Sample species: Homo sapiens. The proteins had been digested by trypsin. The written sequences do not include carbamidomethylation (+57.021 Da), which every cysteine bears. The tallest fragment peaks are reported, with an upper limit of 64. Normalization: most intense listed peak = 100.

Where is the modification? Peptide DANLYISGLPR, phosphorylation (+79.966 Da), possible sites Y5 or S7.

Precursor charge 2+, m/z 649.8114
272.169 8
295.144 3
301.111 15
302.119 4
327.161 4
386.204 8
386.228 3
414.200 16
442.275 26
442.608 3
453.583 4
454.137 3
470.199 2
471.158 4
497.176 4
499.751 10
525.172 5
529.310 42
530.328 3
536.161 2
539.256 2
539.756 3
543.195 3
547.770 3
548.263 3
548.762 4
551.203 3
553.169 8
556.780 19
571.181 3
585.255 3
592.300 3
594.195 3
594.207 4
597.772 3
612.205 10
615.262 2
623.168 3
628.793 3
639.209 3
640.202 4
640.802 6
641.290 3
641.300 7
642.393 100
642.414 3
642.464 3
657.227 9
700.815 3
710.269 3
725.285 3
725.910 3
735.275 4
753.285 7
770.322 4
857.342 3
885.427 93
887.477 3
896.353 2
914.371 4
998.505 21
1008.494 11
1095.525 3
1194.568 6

Y5 fits y5 at 529.310, y6 at 642.393 and b5 at 657.227; the alternative, S7, fails to. The peptide is DANLY[Phospho]ISGLPR; the site is Y5.

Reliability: 0.99
Annotated peaks: 272.17 [y2], 301.11 [b3], 386.20 [a4], 414.20 [b4], 442.28 [y4], 499.75 [y8 2+], 529.31 [y5], 547.77 [y9-H2O 2+], 548.26 [y9-NH3 2+], 548.76 [y9-NH3 2+ 13C], 556.78 [y9 2+], 592.30 [y10 2+], 639.21 [b5-H2O], 640.20 [b5-NH3], 640.80 [precursor-H2O 2+], 641.30 [precursor-NH3 2+], 642.39 [y6], 657.23 [b5], 753.29 [b6-NH3], 770.32 [b6], 857.34 [b7], 885.43 [y7], 896.35 [b8-H2O], 914.37 [b8], 998.51 [y8], 1095.53 [y9-NH3]